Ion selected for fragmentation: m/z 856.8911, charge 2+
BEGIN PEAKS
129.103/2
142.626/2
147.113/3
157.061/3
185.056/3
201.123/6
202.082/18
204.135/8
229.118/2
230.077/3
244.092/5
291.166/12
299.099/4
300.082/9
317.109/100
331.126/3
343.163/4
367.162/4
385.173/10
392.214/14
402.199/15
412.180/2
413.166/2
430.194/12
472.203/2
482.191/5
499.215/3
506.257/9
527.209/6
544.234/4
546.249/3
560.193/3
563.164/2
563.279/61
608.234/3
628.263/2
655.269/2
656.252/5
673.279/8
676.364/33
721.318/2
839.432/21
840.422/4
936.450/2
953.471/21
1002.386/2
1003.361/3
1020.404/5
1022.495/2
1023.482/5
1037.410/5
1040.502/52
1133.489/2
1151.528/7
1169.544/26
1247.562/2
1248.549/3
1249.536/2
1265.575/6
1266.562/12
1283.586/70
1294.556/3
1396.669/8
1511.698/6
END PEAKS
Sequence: SNDINESNYLGNTSGK
Conf.: 99%
Could also be: none
PTMs: none | Molecular formula: C69H109N21O30 | Theoretical neutral mass: 1711.7649 Da | Precursor error: +1.6 ppm | Explained intensity: 90% | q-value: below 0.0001 | Taxon: Cellulophaga lytica | Precursor neutral mass: 1711.768 Da | Stretches of unproven order: S1-N2
What each peak is: y1 = 147.11; y2 = 204.14; y3 = 291.17; y4 = 392.21; y5 = 506.26; y6 = 563.28; y7 = 676.36; y8 = 839.43; y9 = 953.47; y10 = 1040.50; y11 = 1169.54; y12 = 1283.59; y13 = 1396.67; y14 = 1511.70; b2 = 202.08; b3 = 317.11; b4 = 430.19; b5 = 544.23; b6 = 673.28; b9 = 1037.41; y1-H2O = 129.10; y6-NH3 = 546.25; y9-NH3 = 936.45; y10-H2O = 1022.50; y10-NH3 = 1023.48; y11-H2O = 1151.53; y12-H2O = 1265.58; y12-NH3 = 1266.56; b2-NH3 = 185.06; b3-H2O = 299.10; b3-NH3 = 300.08; b4-H2O = 412.18; b4-NH3 = 413.17; b5-NH3 = 527.21; b6-H2O = 655.27; b6-NH3 = 656.25; a4 = 402.20; internal DI-CO = 201.12; internal DI = 229.12; internal ND = 230.08; internal NE = 244.09; internal NES = 331.13; internal NDI = 343.16; internal DINE = 472.20

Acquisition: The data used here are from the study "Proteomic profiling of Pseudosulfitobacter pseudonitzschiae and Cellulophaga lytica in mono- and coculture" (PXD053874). Species in the dataset: Cellulophaga lytica and Pseudosulfitobacter pseudonitzschiae. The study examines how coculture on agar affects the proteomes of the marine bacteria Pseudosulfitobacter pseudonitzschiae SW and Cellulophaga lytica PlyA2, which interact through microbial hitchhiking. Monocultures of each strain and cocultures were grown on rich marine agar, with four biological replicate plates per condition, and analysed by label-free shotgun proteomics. The protease here was trypsin. These are HCD spectra acquired on Orbitrap Exploris 480.